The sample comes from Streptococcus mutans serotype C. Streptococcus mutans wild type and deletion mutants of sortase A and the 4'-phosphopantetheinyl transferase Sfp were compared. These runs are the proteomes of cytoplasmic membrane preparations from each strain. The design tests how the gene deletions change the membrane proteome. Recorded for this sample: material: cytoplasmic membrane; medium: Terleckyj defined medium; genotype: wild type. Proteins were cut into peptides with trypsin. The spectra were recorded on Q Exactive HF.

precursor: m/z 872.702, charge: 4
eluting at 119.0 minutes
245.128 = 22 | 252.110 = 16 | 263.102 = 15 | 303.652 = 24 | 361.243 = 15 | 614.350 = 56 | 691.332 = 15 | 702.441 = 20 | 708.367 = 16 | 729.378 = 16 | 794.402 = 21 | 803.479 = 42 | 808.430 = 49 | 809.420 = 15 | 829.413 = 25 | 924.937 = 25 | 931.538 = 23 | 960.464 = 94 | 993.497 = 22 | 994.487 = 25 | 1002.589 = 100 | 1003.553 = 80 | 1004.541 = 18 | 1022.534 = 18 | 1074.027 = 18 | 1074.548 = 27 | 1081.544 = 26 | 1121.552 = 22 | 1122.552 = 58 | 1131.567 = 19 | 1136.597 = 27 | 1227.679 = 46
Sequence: FDPFILLNHHQIDEEAINNPQAQTIIDTLK (0.90)
Molecular formula: C157H243N41O49 | Calculated mass: 3486.7783 Da | Matched intensity: 58% | Backbone bonds with an ion: 10 of 29 | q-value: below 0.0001 | Precursor neutral mass: 3486.779 Da | Order not fixed by the main ion series: F1-D2, P3-E15, I17-N18, P20-Q21, I25-D27, T28-K30
Fragment assignments:
245.128 = 22 [int. PF] | 252.110 = 16 [int. NH] | 263.102 = 15 [b2] | 303.652 = 24 [unknown] | 361.243 = 15 [y3] | 614.350 = 56 [y11++] | 691.332 = 15 [unknown] | 702.441 = 20 [y6] | 708.367 = 16 [unknown] | 729.378 = 16 [b12-H2O++] | 794.402 = 21 [unknown] | 803.479 = 42 [y7] | 808.430 = 49 [unknown] | 809.420 = 15 [unknown] | 829.413 = 25 [b21+++] | 924.937 = 25 [b15++] | 931.538 = 23 [y8] | 960.464 = 94 [b16++] | 993.497 = 22 [unknown] | 994.487 = 25 [unknown] | 1002.589 = 100 [y9] | 1003.553 = 80 [unknown] | 1004.541 = 18 [unknown] | 1022.534 = 18 [unknown] | 1074.027 = 18 [b18++] | 1074.548 = 27 [unknown] | 1081.544 = 26 [unknown] | 1121.552 = 22 [unknown] | 1122.552 = 58 [b19-NH3++] | 1131.567 = 19 [unknown] | 1136.597 = 27 [unknown] | 1227.679 = 46 [y11]